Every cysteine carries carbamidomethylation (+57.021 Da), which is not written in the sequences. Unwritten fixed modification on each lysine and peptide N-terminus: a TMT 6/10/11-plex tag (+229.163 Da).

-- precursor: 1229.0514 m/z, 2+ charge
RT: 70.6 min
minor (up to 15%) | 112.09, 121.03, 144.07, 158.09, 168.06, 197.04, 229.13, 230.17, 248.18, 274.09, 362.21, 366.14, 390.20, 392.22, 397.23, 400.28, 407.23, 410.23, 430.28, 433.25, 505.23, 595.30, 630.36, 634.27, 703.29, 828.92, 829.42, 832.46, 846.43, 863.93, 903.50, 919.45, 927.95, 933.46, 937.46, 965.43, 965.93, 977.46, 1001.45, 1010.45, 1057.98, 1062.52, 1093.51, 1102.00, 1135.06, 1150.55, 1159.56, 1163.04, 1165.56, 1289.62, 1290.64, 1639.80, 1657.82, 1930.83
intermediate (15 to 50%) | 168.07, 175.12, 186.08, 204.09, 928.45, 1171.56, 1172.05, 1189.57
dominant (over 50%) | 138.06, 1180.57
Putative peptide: CDES[Phospho]PNREVQSSEAEALAR (confidence 90%)
PTMs: phosphorylation on S4
Calculated monoisotopic mass: 2456.0842 Da
Mass error: +1.7 ppm
Share of listed intensity explained: 17%
Organism: Mus musculus
Labelled peaks: 175.12 = y1, 505.23 = b2, 230.17 = tag ion, 430.28 = y4, 703.29 = b4-H3PO4, 927.95 = y17-H3PO4 2+, 630.36 = y6, 965.93 = b15-H3PO4 2+ isotope, 112.09 = R-NH3 immonium, 390.20 = b1, 965.43 = b15-H3PO4 2+, 634.27 = b3, 229.13 = y2-NH3, 1639.80 = y15-NH3, 933.46 = y9, 158.09 = y1-NH3, 828.92 = y15 2+, 362.21 = a1, 846.43 = y8

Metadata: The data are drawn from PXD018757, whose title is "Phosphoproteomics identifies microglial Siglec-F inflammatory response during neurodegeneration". The biological source of the sample is Mus musculus. Experimental condition: method: TMT labelled, phosphopeptide enrichment, LC-MS/MS. Protease: trypsin. The fragmentation method was HCD.